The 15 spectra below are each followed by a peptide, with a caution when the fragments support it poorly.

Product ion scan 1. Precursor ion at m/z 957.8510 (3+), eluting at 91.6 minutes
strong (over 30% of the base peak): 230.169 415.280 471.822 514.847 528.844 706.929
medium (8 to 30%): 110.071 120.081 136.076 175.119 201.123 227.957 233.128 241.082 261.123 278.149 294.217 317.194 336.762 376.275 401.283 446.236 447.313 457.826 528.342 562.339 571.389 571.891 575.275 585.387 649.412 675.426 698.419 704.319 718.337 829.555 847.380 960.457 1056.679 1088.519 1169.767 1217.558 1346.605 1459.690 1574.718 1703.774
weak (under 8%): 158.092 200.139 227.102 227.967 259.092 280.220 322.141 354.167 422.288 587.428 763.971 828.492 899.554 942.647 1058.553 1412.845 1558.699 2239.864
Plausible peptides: {"(tmt)-K(tmt)LELNIQDLEEQLE(me)EEEAAR": "about even, 45%", "(tmt)-K(tmt)LELNIQDLEEQLEE(me)EEAAR": "about even, 40%"}
Ions assigned for the leading candidate: y1-NH3 at 158.09 | y1 at 175.12 | intact tag at 230.17 | int EE-H2O at 241.08 | int EE at 259.09 | b1++ at 294.22 | y3 at 317.19 | b3++ at 415.28 | y4 at 446.24 | b4++ at 471.82 | b5++ at 528.84 | y5 at 575.28 | b6++ at 585.39 | b1 at 587.43 | b7++ at 649.41 | b8-NH3++ at 698.42 | y6 at 704.32 | b8++ at 706.93 | b3 at 829.56 | y7 at 847.38 | b4 at 942.65 | y8 at 960.46 | b5 at 1056.68 | y9 at 1088.52 | b6 at 1169.77 | y10 at 1217.56 | y11 at 1346.61 | b8 at 1412.85 | y12 at 1459.69 | y13 at 1574.72

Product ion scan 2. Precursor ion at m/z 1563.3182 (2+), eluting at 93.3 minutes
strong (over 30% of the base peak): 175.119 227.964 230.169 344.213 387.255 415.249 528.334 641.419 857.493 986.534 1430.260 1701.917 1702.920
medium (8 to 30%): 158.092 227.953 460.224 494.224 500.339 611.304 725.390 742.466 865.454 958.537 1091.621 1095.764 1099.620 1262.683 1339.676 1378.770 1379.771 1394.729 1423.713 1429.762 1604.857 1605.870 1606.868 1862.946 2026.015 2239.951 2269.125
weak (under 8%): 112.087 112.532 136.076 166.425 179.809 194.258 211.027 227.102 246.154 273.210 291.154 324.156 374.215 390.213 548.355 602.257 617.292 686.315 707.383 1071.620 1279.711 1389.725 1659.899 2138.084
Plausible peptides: {"(tmt)-NAILTDEIYC(cam)PPETSVLLASYAVQAR via the M+2 peak": "almost certain, 99%"}
PTMs: a TMT 6/10/11-plex tag on the N-terminus and carbamidomethylation on C10 | Bonds covered: 18 of 25 | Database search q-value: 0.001 | Order not shown by the fragments: P12-E13, T14-V16, A19-S20, Y21-V23
Ions assigned: Imm-R-NH3 at 112.09 | Imm-Y at 136.08 | y1-NH3 at 158.09 | y1 at 175.12 | int PE at 227.10 | intact tag at 230.17 | y2 at 246.15 | int PPE at 324.16 | b1 at 344.21 | y3 at 374.22 | a2 at 387.26 | b2 at 415.25 | a3 at 500.34 | b3 at 528.33 | int PPETSV at 611.30 | b4 at 641.42 | y6 at 707.38 | b5 at 742.47 | b6 at 857.49 | y8 at 865.45 | a7 at 958.54 | b7 at 986.53 | a8 at 1071.62 | y10 at 1091.62 | b8 at 1099.62 | b9 at 1262.68 | y13 at 1378.77 | y13 13C at 1379.77 | y15 at 1604.86 | y15 13C at 1605.87 | y15 13C2 at 1606.87 | y16 at 1701.92 | y16 13C at 1702.92 | y19 at 2138.08

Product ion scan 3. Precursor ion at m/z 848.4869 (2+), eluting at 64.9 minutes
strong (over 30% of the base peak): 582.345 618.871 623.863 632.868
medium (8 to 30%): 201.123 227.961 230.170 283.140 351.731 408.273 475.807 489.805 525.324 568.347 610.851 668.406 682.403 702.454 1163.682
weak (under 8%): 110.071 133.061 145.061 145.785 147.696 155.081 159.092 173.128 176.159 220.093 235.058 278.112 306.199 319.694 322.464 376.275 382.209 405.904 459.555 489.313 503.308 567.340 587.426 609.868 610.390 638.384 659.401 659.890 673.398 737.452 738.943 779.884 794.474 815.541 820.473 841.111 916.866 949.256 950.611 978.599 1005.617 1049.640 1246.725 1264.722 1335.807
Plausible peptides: {"(tmt)-K(tmt)DLYANTVLSGG": "almost certain, 99%"}
PTMs: a TMT 6/10/11-plex tag on the N-terminus and a TMT 6/10/11-plex tag on K1 | Precursor mass error: -1.0 ppm | Bonds covered: 10 of 11 | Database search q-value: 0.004 | Peptide ends: one end was not made by the enzyme | Order not shown by the fragments: none
Ions assigned: y2 at 133.06 | int SG at 145.06 | int TV-CO at 173.13 | int TV at 201.12 | y3 at 220.09 | intact tag at 230.17 | b6++ at 582.35 | b1 at 587.43 | b7-H2O++ at 623.86 | b7++ at 632.87 | b8-H2O++ at 673.40 | b8++ at 682.40 | b2 at 702.45 | b9++ at 738.94 | b3 at 815.54 | a4 at 950.61 | b4 at 978.60 | b5 at 1049.64 | b6 at 1163.68 | b7-H2O at 1246.73 | b7 at 1264.72

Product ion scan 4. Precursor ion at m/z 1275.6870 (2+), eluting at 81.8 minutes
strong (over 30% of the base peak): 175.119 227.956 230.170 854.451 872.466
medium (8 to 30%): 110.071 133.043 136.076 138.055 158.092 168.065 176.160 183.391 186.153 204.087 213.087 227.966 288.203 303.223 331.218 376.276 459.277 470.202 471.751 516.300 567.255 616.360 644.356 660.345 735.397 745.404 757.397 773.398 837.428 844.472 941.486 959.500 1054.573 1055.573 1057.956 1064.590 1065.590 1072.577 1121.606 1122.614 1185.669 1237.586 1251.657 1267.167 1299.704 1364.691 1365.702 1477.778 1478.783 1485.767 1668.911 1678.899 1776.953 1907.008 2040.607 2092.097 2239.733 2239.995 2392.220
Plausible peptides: {"(tmt)-TQGQEVSLINEGPLPPGWEIR via the M+1 peak": "almost certain, 99%"}
PTMs: a TMT 6/10/11-plex tag on the N-terminus | Bonds covered: 17 of 20 | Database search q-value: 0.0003 | Protein's organism: Drosophila melanogaster | Order not shown by the fragments: P13-L14, G17-E19
Ions assigned: y1-NH3 at 158.09 | y1 at 175.12 | intact tag at 230.17 | y2 at 288.20 | a1 at 303.22 | b1 at 331.22 | b2 at 459.28 | int PGWE at 470.20 | b3 at 516.30 | int PPGWE at 567.26 | a4 at 616.36 | b4 at 644.36 | y5 at 660.35 | a5 at 745.40 | y6 at 757.40 | b5 at 773.40 | y7-NH3 at 837.43 | a6 at 844.47 | y7 at 854.45 | b6 at 872.47 | b7-H2O at 941.49 | b7 at 959.50 | b8-H2O at 1054.57 | b8-H2O 13C at 1055.57 | y9 at 1064.59 | y9 13C at 1065.59 | b8 at 1072.58 | y10 at 1121.61 | y10 13C at 1122.61 | b9 at 1185.67 | b10 at 1299.70 | y12 at 1364.69 | y12 13C at 1365.70 | y13 at 1477.78 | y13 13C at 1478.78 | b12 at 1485.77 | b14-NH3 at 1678.90 | y16 at 1776.95

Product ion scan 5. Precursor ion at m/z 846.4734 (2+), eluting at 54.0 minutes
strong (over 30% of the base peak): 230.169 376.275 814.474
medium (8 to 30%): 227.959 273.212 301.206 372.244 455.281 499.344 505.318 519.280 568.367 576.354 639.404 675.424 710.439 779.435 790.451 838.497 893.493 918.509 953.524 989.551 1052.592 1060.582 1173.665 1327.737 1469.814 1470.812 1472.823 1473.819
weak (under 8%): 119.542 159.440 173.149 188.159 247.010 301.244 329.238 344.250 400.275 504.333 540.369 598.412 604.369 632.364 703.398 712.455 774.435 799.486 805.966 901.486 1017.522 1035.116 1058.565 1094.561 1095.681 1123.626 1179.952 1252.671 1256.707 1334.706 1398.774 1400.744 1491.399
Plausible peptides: {"(tmt)-AAM(ox)LAAQDVAEK(tmt)": "almost certain, 99%"}
PTMs: a TMT 6/10/11-plex tag on the N-terminus, oxidation on M3 and a TMT 6/10/11-plex tag on K12 | Precursor mass error: -0.4 ppm | Bonds covered: 11 of 11 | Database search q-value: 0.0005 | Protein's organism: Drosophila melanogaster | Peptide ends: one end was not made by the enzyme | Order not shown by the fragments: none
Ions assigned: intact tag at 230.17 | a1 at 273.21 | b1 at 301.21 | a2 at 344.25 | b2 at 372.24 | y1 at 376.28 | b3-CH4SO at 455.28 | y2 at 505.32 | b3 at 519.28 | b4-CH4SO at 568.37 | y3 at 576.35 | a4 at 604.37 | b4 at 632.36 | b5-CH4SO at 639.40 | y4 at 675.42 | b5 at 703.40 | b6-CH4SO at 710.44 | b6 at 774.44 | y5 at 790.45 | p-CH4SO++ at 814.47 | b7-CH4SO at 838.50 | y6-NH3 at 901.49 | y6 at 918.51 | b8-CH4SO at 953.52 | y7 at 989.55 | b8 at 1017.52 | b9-CH4SO at 1052.59 | y8 at 1060.58 | b10-CH4SO at 1123.63 | y9 at 1173.67 | b11-CH4SO at 1252.67 | y10-CH4SO at 1256.71 | y11-CH4SO at 1327.74

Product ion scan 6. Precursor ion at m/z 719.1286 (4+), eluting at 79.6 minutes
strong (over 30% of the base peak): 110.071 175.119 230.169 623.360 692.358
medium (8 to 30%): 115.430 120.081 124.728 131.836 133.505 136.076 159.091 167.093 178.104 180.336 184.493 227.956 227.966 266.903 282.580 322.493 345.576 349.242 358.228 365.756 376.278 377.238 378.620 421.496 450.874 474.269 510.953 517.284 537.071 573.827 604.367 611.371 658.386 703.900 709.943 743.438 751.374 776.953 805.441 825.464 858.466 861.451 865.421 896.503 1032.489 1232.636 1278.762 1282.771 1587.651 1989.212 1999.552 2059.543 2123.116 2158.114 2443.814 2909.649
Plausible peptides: {"(tmt)-QPGVVDAHLVMHQLTC(cam)N(deam)GVLEGIR": "highly likely, 90%"}
PTMs: a TMT 6/10/11-plex tag on the N-terminus, carbamidomethylation on C16 and deamidation on N17 | Precursor mass error: -1.3 ppm | Bonds covered: 12 of 23 | Order not shown by the fragments: P2-V4, V5-D6, M11-Q13, L14-C16, G18-L20, E21-I23
Ions assigned: Imm-H at 110.07 | y1 at 175.12 | intact tag at 230.17 | b1 at 358.23 | y4 at 474.27 | b8++ at 517.28 | b9++ at 573.83 | b4 at 611.37 | b10++ at 623.36 | y7 at 743.44 | b6 at 825.46 | y8 at 858.47 | b7 at 896.50 | y11 at 1232.64

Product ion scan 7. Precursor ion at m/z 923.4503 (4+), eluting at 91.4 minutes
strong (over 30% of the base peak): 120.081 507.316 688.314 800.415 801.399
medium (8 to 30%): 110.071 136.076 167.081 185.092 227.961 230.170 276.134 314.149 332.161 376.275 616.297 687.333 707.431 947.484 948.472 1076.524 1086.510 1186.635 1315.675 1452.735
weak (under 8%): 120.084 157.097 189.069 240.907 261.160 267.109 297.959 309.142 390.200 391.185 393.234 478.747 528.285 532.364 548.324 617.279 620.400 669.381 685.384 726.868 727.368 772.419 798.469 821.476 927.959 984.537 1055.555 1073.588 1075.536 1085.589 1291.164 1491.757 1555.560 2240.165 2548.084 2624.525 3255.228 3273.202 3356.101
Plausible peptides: {"(tmt)-C(cam)PEALFQ(deam)PSFLGMEAC(cam)GIHETTYNSIMK(tmt)": "about even, 50%", "(tmt)-C(cam)PEALFQPSFLGMEAC(cam)GIHETTYNSIMK(tmt) via the M+1 peak": "about even, 40%"}
Protein's organism: Drosophila melanogaster
Ions assigned for the leading candidate: Imm-H at 110.07 | Imm-F at 120.08 | Imm-Y at 136.08 | int PS-CO at 157.10 | int PS-H2O at 167.08 | int PS at 185.09 | int GM at 189.07 | intact tag at 230.17 | int LF at 261.16 | int HE at 267.11 | int PSF-H2O at 314.15 | int PSF at 332.16 | y1 at 376.28 | b1 at 390.20 | y2 at 507.32 | b3 at 616.30 | y3 at 620.40 | b4 at 687.33 | y4 at 707.43 | y10++ at 726.87 | y10++ 13C at 727.37 | a5 at 772.42 | b5 at 800.42 | y5 at 821.48 | b6 at 947.48 | y6 at 984.54 | b7 at 1076.52 | y7 at 1085.59 | y8 at 1186.64 | y9 at 1315.68 | y10 at 1452.74

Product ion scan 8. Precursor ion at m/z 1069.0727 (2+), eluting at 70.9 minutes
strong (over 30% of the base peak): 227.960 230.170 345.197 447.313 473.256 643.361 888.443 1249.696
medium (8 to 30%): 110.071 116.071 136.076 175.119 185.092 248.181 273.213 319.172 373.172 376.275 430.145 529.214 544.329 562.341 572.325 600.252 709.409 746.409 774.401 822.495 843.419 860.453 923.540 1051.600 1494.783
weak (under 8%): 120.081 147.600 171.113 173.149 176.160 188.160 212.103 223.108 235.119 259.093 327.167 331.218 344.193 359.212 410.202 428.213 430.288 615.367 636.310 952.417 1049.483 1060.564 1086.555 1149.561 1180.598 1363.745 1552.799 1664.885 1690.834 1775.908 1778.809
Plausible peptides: {"(tmt)-N(deam)QVAMNPTQTIFDAK(tmt)": "almost certain, 98%"}
PTMs: a TMT 6/10/11-plex tag on the N-terminus, deamidation on N1 and a TMT 6/10/11-plex tag on K15 | Precursor mass error: +0.8 ppm | Bonds covered: 13 of 14 | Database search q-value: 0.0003 | Protein's organism: Drosophila melanogaster | Order not shown by the fragments: P7-T8
Ions assigned: Imm-F at 120.08 | int VA at 171.11 | int NP at 212.10 | intact tag at 230.17 | int PTQ at 327.17 | b1 at 345.20 | y1 at 376.28 | int PTQT at 428.21 | y2-NH3 at 430.29 | y2 at 447.31 | b2 at 473.26 | a3 at 544.33 | y3 at 562.34 | b3 at 572.33 | a4 at 615.37 | b4 at 643.36 | y4 at 709.41 | a5 at 746.41 | b5 at 774.40 | y5 at 822.50 | a6 at 860.45 | b6 at 888.44 | y6 at 923.54 | y7 at 1051.60 | p-NH3++ at 1060.56 | b8 at 1086.56 | y9 at 1249.70 | y10 at 1363.75 | y11 at 1494.78 | y13 at 1664.89 | b13 at 1690.83 | y14-NH3 at 1775.91

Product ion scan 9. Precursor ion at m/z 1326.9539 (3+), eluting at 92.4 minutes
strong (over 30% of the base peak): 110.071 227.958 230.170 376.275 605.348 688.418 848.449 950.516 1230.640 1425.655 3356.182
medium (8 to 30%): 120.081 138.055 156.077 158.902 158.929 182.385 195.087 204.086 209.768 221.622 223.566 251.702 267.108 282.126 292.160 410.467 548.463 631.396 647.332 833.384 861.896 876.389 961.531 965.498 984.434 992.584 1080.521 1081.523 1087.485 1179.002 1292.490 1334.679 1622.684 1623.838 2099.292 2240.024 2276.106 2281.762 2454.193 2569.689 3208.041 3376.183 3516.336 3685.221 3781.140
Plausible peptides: {"(tmt)-LFDC(cam)SLDQTDMHGESPYEIMFGPDIC(cam)GPGTK(tmt) via the M+3 peak": "highly likely, 85%"}
PTMs: a TMT 6/10/11-plex tag on the N-terminus, carbamidomethylation on C4, carbamidomethylation on C26 and a TMT 6/10/11-plex tag on K31 | Bonds covered: 9 of 30 | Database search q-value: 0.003 | Protein's organism: Drosophila melanogaster | Order not shown by the fragments: L1-D3, C4-L6, Q8-F21, G22-D24, P28-T30
Ions assigned: Imm-H at 110.07 | Imm-F at 120.08 | intact tag at 230.17 | y1 at 376.28 | b3 at 605.35 | y4 at 631.40 | y5 at 688.42 | y6 at 848.45 | y7 at 961.53 | b6 at 965.50 | b7 at 1080.52 | b7 13C at 1081.52 | y10 at 1230.64

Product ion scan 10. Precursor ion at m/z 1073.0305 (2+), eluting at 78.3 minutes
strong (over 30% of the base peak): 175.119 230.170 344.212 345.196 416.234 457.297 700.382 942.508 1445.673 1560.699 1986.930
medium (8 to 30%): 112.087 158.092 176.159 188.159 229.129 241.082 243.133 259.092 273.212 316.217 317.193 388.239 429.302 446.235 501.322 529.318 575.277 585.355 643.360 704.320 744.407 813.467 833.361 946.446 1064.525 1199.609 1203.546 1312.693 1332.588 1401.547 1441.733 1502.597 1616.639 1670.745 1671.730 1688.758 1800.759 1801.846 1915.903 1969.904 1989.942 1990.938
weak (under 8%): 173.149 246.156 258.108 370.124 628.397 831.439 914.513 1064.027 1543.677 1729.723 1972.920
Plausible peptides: {"(tmt)-NIQDLEEQLEEEEAAR": "almost certain, 99%"}
PTMs: a TMT 6/10/11-plex tag on the N-terminus | Precursor mass error: +1.3 ppm | Bonds covered: 14 of 15 | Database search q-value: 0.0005 | Peptide ends: one end was not made by the enzyme | Order not shown by the fragments: E7-Q8
Ions assigned: Imm-R-NH3 at 112.09 | y1-NH3 at 158.09 | y1 at 175.12 | y2-NH3 at 229.13 | intact tag at 230.17 | int EE-H2O at 241.08 | int LE at 243.13 | y2 at 246.16 | int EQ at 258.11 | int EE at 259.09 | a1 at 316.22 | y3 at 317.19 | b1 at 344.21 | a2 at 429.30 | y4 at 446.24 | b2 at 457.30 | y5 at 575.28 | b3 at 585.36 | b4 at 700.38 | y6 at 704.32 | b5 at 813.47 | y7 at 833.36 | a6 at 914.51 | b6 at 942.51 | y8 at 946.45 | p-H2O++ at 1064.03 | b8 at 1199.61 | y10 at 1203.55 | b9 at 1312.69 | y11 at 1332.59 | b10 at 1441.73 | y12 at 1445.67 | y13-NH3 at 1543.68 | y13 at 1560.70 | y14-H2O at 1670.75 | y14-NH3 at 1671.73 | y14 at 1688.76 | y15 at 1801.85

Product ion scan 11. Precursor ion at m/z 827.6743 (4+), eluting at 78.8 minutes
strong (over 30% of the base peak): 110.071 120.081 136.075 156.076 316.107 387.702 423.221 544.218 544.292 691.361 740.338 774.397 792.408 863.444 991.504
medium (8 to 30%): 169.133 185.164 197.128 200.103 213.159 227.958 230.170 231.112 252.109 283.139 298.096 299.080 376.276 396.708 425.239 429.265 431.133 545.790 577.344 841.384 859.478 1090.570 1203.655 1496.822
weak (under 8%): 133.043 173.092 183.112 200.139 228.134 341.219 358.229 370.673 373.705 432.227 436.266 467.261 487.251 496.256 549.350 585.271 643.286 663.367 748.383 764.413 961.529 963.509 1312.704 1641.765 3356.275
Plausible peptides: {"(tmt)-GAADFTAQVIVLNHPGQIANGYTPVLDC(cam)H": "almost certain, 99%"}
PTMs: a TMT 6/10/11-plex tag on the N-terminus and carbamidomethylation on C28 | Precursor mass error: +0.7 ppm | Bonds covered: 17 of 28 | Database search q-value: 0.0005 | Peptide ends: one end was not made by the enzyme | Order not shown by the fragments: G1-A2, V11-H14, P15-Y22
Ions assigned: Imm-H at 110.07 | Imm-F at 120.08 | Imm-C(cam) at 133.04 | Imm-Y at 136.08 | y1 at 156.08 | int PV-CO at 169.13 | int TA at 173.09 | int VI-CO at 185.16 | int PV at 197.13 | int AQ at 200.10 | int QV-CO at 200.14 | int VI at 213.16 | int QV at 228.13 | intact tag at 230.17 | int NH at 252.11 | int PGQ at 283.14 | y2-H2O at 298.10 | y2 at 316.11 | int QVI at 341.22 | b2 at 358.23 | y6++ at 370.67 | int PVLD at 425.24 | b3 at 429.27 | y3 at 431.13 | int PGQIA at 467.26 | y4 at 544.22 | b4 at 544.29 | int PVLDC(cam) at 585.27 | y5 at 643.29 | a5 at 663.37 | b5 at 691.36 | y6 at 740.34 | a6 at 764.41 | b6-H2O at 774.40 | b6 at 792.41 | y7 at 841.38 | b7 at 863.44 | a8 at 963.51 | b8 at 991.50 | b9 at 1090.57 | b10 at 1203.66 | y15 at 1641.77

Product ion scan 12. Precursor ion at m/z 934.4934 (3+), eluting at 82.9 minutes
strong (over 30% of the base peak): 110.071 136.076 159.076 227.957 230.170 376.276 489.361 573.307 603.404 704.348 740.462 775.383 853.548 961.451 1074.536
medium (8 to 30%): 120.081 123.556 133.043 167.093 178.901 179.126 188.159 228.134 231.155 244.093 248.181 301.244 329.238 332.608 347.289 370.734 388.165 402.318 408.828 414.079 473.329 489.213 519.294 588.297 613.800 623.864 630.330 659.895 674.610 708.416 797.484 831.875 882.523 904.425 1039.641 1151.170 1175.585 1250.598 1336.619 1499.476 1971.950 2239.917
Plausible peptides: {"(tmt)-VEDMAE(cam)LTC(cam)LNEASVLHNIK(tmt)": "more likely than not, 75%"}
Ions assigned: Imm-H at 110.07 | Imm-C(cam) at 133.04 | int AS at 159.08 | int LN at 228.13 | intact tag at 230.17 | int NE at 244.09 | a1 at 301.24 | b1 at 329.24 | y4++ at 370.73 | y1 at 376.28 | int C(cam)LN at 388.17 | int TC(cam)LN at 489.21 | y2 at 489.36 | b3 at 573.31 | y3 at 603.40 | b4 at 704.35 | y4 at 740.46 | b5 at 775.38 | y5 at 853.55 | b6 at 961.45 | y7 at 1039.64 | b7 at 1074.54 | b8 at 1175.59

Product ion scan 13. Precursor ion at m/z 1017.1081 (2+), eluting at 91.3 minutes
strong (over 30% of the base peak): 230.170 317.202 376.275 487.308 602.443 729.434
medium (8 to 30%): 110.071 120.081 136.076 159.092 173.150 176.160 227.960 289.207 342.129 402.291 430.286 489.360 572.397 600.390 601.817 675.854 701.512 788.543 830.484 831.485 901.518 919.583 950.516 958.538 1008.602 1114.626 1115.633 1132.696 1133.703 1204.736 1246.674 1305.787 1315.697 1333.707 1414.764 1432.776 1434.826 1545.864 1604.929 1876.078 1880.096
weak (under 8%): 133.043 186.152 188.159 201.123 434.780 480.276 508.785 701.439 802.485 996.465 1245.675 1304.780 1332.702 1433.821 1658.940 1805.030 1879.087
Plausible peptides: {"(tmt)-SLGIETAGGVMSVLIK(tmt)": "almost certain, 99%"}
PTMs: a TMT 6/10/11-plex tag on the N-terminus and a TMT 6/10/11-plex tag on K16 | Precursor mass error: +0.4 ppm | Bonds covered: 14 of 15 | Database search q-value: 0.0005 | Protein's organism: Drosophila melanogaster | Peptide ends: one end was not made by the enzyme | Order not shown by the fragments: G9-V10
Ions assigned: intact tag at 230.17 | a1 at 289.21 | b1 at 317.20 | y1 at 376.28 | a2 at 402.29 | b2 at 430.29 | b3 at 487.31 | y2 at 489.36 | a4 at 572.40 | b4 at 600.39 | y3 at 602.44 | a5 at 701.44 | y4 at 701.51 | b5 at 729.43 | y5 at 788.54 | a6 at 802.49 | b6 at 830.48 | b6 13C at 831.49 | b7 at 901.52 | y6 at 919.58 | b8 at 958.54 | p-NH3++ at 1008.60 | b10 at 1114.63 | b10 13C at 1115.63 | y9 at 1132.70 | y9 13C at 1133.70 | b11 at 1245.68 | y11 at 1304.78 | y11 13C at 1305.79 | b12 at 1332.70 | y12 at 1433.82

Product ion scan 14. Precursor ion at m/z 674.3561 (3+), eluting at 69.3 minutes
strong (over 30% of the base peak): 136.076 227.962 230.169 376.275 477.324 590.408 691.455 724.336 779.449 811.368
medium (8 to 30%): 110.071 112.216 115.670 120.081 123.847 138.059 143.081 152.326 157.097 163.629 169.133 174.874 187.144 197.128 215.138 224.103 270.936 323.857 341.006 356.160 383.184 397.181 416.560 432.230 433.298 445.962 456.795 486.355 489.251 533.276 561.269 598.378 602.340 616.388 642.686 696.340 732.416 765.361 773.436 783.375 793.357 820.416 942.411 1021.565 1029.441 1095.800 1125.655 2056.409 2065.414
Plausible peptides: {"(tmt)-DSTYS(fo)MSSTLTLTK(tmt)": "about even, 60%", "(tmt)-DST(fo)YSMSSTLTLTK(tmt)": "less likely, 25%"}
Ions assigned for the leading candidate: Imm-Y at 136.08 | intact tag at 230.17 | y1 at 376.28 | b2 at 432.23 | y2 at 477.32 | b3 at 533.28 | y3 at 590.41 | y4 at 691.46 | b4 at 696.34 | a5 at 783.38 | b5-H2O at 793.36 | b5 at 811.37 | b6 at 942.41 | b7 at 1029.44

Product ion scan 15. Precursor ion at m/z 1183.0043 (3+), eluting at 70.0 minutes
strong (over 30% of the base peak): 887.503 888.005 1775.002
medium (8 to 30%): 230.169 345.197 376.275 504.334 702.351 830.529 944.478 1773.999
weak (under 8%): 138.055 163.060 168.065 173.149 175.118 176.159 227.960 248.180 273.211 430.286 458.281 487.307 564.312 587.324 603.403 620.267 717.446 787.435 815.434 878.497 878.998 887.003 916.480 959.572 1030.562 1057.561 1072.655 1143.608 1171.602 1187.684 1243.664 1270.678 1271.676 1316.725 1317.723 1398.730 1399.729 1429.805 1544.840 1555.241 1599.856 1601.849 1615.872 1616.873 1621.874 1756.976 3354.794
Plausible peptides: {"(tmt)-LSNTK(tmt)DADNK(tmt)QTLLHYLADLVEK(tmt) via the M+1 peak": "less likely, 25%", "(tmt)-LSNTK(tmt)DADNK(tmt)Q(deam)TLLHYLADLVEK(tmt)": "less likely, 25%", "(tmt)-K(tmt)QAK(tmt)ASESQEEVAEDK(tmt)PPSSQK(tmt)": "less likely, 10%"}
Ions assigned for the leading candidate: intact tag at 230.17 | y1 at 376.28 | int DNK(tmt) at 587.32 | b10-H2O++ at 879.00 | b10++ at 888.01 | y9 at 1316.73 | y9 13C at 1317.72 | b9-H2O at 1399.73 | y10 at 1429.81 | b10 at 1775.00

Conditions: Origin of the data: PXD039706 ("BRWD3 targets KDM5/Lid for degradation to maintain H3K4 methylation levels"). The analysed material came from Drosophila melanogaster. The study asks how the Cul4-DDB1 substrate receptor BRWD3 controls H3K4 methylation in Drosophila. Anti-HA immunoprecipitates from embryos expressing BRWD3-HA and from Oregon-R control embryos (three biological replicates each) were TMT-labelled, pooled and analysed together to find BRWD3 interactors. Recorded for this sample: material: embryos; time: 18-24 h after egg laying; extract: anti-HA immunoprecipitation; mixed conditions: BRWD3-HA IP and Oregon-R control IP, 3 replicates each. The protease here was trypsin. The mass spectrometer used was Orbitrap Fusion, with HCD as the fragmentation method.